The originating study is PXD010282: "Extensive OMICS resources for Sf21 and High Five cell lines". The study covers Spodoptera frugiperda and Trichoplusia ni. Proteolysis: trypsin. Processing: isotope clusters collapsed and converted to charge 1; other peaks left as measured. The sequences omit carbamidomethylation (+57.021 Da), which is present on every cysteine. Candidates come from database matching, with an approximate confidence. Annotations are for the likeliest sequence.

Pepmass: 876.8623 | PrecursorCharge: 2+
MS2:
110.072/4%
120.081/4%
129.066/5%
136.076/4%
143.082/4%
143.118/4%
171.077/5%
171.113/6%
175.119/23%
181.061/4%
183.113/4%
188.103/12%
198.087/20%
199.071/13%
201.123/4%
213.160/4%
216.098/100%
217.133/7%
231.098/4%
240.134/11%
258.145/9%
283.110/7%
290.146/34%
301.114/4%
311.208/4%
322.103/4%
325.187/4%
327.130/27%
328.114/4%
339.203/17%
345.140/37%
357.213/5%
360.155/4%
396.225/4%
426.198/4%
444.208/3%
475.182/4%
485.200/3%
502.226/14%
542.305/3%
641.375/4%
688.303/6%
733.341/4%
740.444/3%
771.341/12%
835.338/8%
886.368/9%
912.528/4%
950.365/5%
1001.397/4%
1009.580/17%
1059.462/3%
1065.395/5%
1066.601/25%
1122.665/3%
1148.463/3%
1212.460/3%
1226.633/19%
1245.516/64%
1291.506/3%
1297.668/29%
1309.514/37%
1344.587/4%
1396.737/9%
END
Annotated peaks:
- y1, 175.119
- y2, 290.146
- y4, 502.226
- y5, 688.303
- y6, 835.338
- y7, 950.365
- y8, 1065.395
- y9, 1212.460
- y10, 1309.514
- b2, 216.098
- b3, 345.140
- b4, 444.208
- y4-NH3, 485.200
- y6-CH4SO, 771.341
- y7-CH4SO, 886.368
- y8-CH4SO, 1001.397
- y9-CH4SO, 1148.463
- y10-CH4SO, 1245.516
- y10-H2O, 1291.506
- y11-CH4SO, 1344.587
- b2-H2O, 198.087
- b2-NH3, 199.071
- b3-H2O, 327.130
- b3-NH3, 328.114
- b4-H2O, 426.198
- a2, 188.103
- TE internal, 231.098
- PFD internal, 360.155
- PFDD internal, 475.182
- immonium F, 120.081
ID: NTEVPFDDM(+15.99)WPDDR (99%)
Mods: oxidation on M9
Molecular formula: C75H105N19O28S
Theoretical neutral mass: 1751.7097 Da
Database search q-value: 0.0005
Measured neutral mass: 1751.710 Da
Residues whose order the peaks leave open: N1-T2, P11-D12